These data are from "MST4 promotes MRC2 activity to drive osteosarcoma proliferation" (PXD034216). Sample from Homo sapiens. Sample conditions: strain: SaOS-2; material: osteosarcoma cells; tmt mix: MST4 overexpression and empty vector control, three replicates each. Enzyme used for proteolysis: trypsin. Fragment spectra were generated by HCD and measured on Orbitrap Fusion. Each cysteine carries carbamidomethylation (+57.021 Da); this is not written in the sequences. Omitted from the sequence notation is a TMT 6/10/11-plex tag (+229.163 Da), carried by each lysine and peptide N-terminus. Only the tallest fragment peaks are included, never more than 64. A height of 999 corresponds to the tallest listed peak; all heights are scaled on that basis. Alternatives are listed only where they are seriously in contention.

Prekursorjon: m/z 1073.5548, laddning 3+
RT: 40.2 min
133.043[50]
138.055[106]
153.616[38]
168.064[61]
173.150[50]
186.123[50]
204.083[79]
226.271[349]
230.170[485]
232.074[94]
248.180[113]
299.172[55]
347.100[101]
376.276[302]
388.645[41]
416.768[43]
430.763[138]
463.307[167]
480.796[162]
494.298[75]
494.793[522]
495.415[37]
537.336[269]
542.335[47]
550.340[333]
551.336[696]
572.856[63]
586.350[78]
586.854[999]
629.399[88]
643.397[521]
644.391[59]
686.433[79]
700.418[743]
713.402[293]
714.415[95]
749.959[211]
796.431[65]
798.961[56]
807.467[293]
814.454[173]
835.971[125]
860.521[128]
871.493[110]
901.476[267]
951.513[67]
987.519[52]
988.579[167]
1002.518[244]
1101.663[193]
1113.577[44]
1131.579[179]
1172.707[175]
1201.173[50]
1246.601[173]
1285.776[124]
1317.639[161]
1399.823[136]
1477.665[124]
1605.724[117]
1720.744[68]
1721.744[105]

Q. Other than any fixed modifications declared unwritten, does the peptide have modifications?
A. No reportable modification.

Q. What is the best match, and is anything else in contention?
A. SKGEQIALNVDGACADETSTYSSK (confidence 98%)

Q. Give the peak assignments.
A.
376.276	y1
463.307	y2
550.340	y3
713.402	y4
814.454	y5
901.476	y6
1002.518	y7
1131.579	y8
1246.601	y9
1317.639	y10
1477.665	y11
1605.724	y13
1720.744	y14
860.521	b4
430.763	b4²⁺
988.579	b5
494.793	b5²⁺
1101.663	b6
551.336	b6²⁺
1172.707	b7
586.854	b7²⁺
1285.776	b8
643.397	b8²⁺
1399.823	b9
700.418	b9²⁺
749.959	b10²⁺
807.467	b11²⁺
835.971	b12²⁺
871.493	b13²⁺
951.513	b14²⁺
796.431	y5-H2O
1113.577	y8-H2O
542.335	b6-H2O²⁺
798.961	b11-NH3²⁺
232.074	int. AC
299.172	int. ALN
347.100	int. CAD
133.043	imm C(cam)
230.170	cleaved tag
1721.744	y14 isotope

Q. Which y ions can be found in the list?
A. y1, y2, y3, y4, y5, y6, y7, y8, y9, y10, y11, y13 and y14.

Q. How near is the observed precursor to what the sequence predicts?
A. The calculated m/z is 1073.5533, so the error is +1.4 ppm.

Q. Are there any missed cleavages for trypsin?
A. Yes: after K2 (1 in all).